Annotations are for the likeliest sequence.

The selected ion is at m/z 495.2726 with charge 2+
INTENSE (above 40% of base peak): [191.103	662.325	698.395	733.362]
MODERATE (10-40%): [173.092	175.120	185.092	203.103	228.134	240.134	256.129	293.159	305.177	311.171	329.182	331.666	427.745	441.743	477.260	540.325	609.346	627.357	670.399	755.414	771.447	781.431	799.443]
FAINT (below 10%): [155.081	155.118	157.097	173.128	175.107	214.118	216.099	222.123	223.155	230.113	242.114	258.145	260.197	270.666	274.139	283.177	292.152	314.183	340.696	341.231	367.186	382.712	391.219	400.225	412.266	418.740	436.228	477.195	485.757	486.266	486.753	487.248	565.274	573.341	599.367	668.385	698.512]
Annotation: y(2) (191.103), y(3) (292.152), b(3) (341.231), b(4) (412.266), b(5) (540.325), b(5)++ (270.666), b(6) (627.357), b(6)++ (314.183), b(7) (698.395), b(8) (799.443), b(8)++ (400.225), y(2)-H2O (173.092), y(3)-H2O (274.139), b(6)-H2O (609.346), b(6)-H2O++ (305.177), b(7)-H2O++ (340.696), b(8)-H2O (781.431), b(8)-H2O++ (391.219), b(9)-H2O++ (441.743), a(6) (599.367), a(7) (670.399), a(8) (771.447), p-H2O++ (486.266), internal TT-CO (175.107), internal TT-H2O (185.092), internal TT (203.103), internal QS (216.099)
Shortlist:
1. RLAAQSATTA	0.99
Elemental formula: C40H72N14O15
Calculated mass: 988.5302 Da
Mass error: +0.5 ppm
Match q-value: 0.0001
Neutral mass: 988.531 Da
Order not shown by the fragments: R1-A3, T9-A10
Likely interfering peptide: EKAPENFR (2+, m/z 495.75): y(1) (175.120), b(2) (258.145), b(3) (329.182), y(3) (436.228), y(4) (565.274), y(5) (662.325), y(6) (733.362)

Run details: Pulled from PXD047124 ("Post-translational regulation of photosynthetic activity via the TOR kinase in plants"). The sample was taken from Nicotiana benthamiana. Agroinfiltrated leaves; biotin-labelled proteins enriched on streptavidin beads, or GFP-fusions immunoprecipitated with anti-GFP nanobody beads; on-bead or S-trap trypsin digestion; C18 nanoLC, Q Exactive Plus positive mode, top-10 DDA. Sample details: material: leaf; treatment: biotin labelling; time: 2 h; extract: streptavidin enrichment of biotinylated proteins. Proteins were cut into peptides with trypsin. MS2 fragmentation method: HCD.